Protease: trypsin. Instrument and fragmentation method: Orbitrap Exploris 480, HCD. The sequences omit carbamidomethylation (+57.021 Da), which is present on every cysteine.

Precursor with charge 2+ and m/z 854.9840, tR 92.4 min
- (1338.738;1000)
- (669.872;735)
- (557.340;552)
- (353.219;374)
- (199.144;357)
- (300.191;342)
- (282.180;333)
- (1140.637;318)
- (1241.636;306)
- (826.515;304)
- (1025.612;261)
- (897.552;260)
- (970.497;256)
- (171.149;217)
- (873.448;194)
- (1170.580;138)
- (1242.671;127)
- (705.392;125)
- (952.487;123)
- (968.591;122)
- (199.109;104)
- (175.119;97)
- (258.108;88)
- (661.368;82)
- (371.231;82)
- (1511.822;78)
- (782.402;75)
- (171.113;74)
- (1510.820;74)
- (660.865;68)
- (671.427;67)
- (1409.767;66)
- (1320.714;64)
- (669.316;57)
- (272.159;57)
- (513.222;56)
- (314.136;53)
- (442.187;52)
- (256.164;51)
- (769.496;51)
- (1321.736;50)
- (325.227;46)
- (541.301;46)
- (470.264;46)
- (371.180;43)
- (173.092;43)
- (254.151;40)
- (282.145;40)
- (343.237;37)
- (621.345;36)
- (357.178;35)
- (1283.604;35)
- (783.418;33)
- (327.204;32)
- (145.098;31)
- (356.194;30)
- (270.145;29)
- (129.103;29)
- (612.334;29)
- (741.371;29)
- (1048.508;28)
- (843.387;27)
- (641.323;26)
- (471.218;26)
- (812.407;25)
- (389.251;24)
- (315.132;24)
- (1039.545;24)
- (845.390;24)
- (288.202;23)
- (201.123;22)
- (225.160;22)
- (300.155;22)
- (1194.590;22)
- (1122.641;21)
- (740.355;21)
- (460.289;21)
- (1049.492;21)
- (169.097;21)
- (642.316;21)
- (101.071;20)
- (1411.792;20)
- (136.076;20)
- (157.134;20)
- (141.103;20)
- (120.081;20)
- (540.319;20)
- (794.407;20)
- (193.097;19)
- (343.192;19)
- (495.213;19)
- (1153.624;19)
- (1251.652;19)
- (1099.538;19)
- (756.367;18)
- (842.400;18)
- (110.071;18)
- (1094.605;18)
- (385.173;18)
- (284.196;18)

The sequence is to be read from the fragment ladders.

From precursor m/z 854.9840 and charge 2+, the neutral mass comes to 1707.953 Da.

y ladder (C-terminus first), start = water + proton (19.018):
y1 175.119: +156.101 = R
y2 288.202: +113.083 = L/I
y3 389.251: +101.049 = T
y4 460.289: +71.038 = A
y5 557.340: +97.051 = P
y7 769.496: +212.156 = a gap, perhaps L/I + V
y8 826.515: +57.019 = G
y9 897.552: +71.037 = A
y10 968.591: +71.039 = A
y11 1025.612: +57.021 = G
y12 1140.637: +115.025 = perhaps D
y14 1338.738: +198.101 = a gap, perhaps P + T
y15 1409.767: +71.029 = A
y16 1510.820: +101.053 = T
Difference between MH+ and the last y ion: 198.14 = perhaps V + V

Reading the b ions from the N-terminus, with a proton (1.007) as the start:
b2 199.144: +198.137 = perhaps V + V
b3 300.191: +101.047 = T
b4 371.231: +71.040 = A
b ion 741.371: +370.140 = a stretch that the mass alone does not identify
b ion 812.407: +71.036 = A
b ion 1039.545: +227.138 = a gap, perhaps A + R, or L/I + N, or Q + V
b ion 1320.714: +281.169 = a stretch that the mass alone does not identify
Subtracting water and the last b ion from MH+: 370.24 = a stretch that the mass alone does not identify

Between the cleavages of b 1039.545 and y 769.496, by the precursor mass: 99.07 = V
Between the cleavages of b 1039.545 and y 557.340, by the precursor mass: 113.08 = L/I

That gives [198.137]TA[198.101][115.025]GAAGVLPATLR; these steps do not settle the rest. Mass does not tell L from I, so L stands for either.

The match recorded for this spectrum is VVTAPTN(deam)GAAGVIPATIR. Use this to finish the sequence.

- VV: calculated 198.137, observed 198.137
- PT: calculated 198.100, observed 198.101
- N(deam): calculated 115.027, observed 115.025
Its calculated mass is 1707.952 Da, and the precursor gives 1707.953.

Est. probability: 99%
Assignments:
| m/z | ion |
|---|---|
| 175.119 | y1 |
| 288.202 | y2 |
| 389.251 | y3 |
| 460.289 | y4 |
| 557.340 | y5 |
| 769.496 | y7 |
| 826.515 | y8 |
| 897.552 | y9 |
| 968.591 | y10 |
| 1025.612 | y11 |
| 1140.637 | y12 |
| 621.345 | y13^2+ |
| 1338.738 | y14 |
| 669.872 | y14^2+ |
| 1409.767 | y15 |
| 705.392 | y15^2+ |
| 1510.820 | y16 |
| 199.144 | b2 |
| 300.191 | b3 |
| 371.231 | b4 |
| 741.371 | b8 |
| 812.407 | b9 |
| 1039.545 | b12 |
| 1320.714 | b15 |
| 540.319 | y5-NH3 |
| 612.334 | y13-H2O^2+ |
| 660.865 | y14-H2O^2+ |
| 282.180 | b3-H2O |
| 353.219 | b4-H2O |
| 794.407 | b9-H2O |
| 171.149 | a2 |
| 343.237 | a4 |
| 141.103 | int(AP-CO) |
| 145.098 | int(TA-CO) |
| 169.097 | int(AP) |
| 171.113 | int(PT-CO) |
| 173.092 | int(TA) |
| 199.109 | int(PT) |
| 201.123 | int(VT) |
| 254.151 | int(VTA-H2O) |
| 270.145 | int(TAP) |
| 272.159 | int(VTA) |
| 314.136 | int(PTN(deam)) |
| 315.132 | int(N(deam)GAA) |
| 385.173 | int(APTN(deam)) |
| 661.368 | y14-H2O^2+ iso1 |
| 1511.822 | y16 iso1 |